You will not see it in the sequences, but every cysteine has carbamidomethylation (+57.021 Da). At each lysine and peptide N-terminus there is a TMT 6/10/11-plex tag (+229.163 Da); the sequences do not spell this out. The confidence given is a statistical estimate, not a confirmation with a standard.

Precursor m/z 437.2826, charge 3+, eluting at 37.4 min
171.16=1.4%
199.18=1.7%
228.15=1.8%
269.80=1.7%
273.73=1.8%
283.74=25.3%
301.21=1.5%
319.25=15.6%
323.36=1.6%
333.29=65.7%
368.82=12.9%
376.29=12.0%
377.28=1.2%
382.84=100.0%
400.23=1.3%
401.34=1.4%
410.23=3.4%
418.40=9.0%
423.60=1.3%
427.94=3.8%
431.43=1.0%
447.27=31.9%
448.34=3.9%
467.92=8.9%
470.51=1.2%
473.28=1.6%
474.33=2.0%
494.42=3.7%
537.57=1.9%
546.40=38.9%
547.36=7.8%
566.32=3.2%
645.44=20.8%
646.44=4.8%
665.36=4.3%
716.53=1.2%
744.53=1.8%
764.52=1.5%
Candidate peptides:
1) AHQVVVAK	near certain, 99%
Elemental formula: C54[13C]8H106N14[15N]2O14
Calculated mass: 1308.8284 Da
Mass error: -1.8 ppm
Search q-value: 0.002
Organism: Mus musculus
Residues whose order the peaks leave open: A1-Q3
What each peak is: 283.74: b3^2 | 333.29: b4^2 | 376.29: y1 | 377.28: y1 iso1 | 382.84: b5^2 | 410.23: a2 | 427.94: y6-H2O^2 | 447.27: y2 | 448.34: y2 iso1 | 467.92: b7^2 | 546.40: y3 | 547.36: y3 iso1 | 566.32: b3 | 645.44: y4 | 646.44: y4 iso1 | 665.36: b4 | 744.53: y5

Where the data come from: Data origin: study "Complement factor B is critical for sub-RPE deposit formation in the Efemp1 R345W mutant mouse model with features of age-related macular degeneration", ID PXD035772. The sample analysed here came from Mus musculus. The protease here was trypsin. MS instrument: Orbitrap Fusion Lumos | fragmentation: CID. MS2 resolution: low (0.5 m/z tolerance).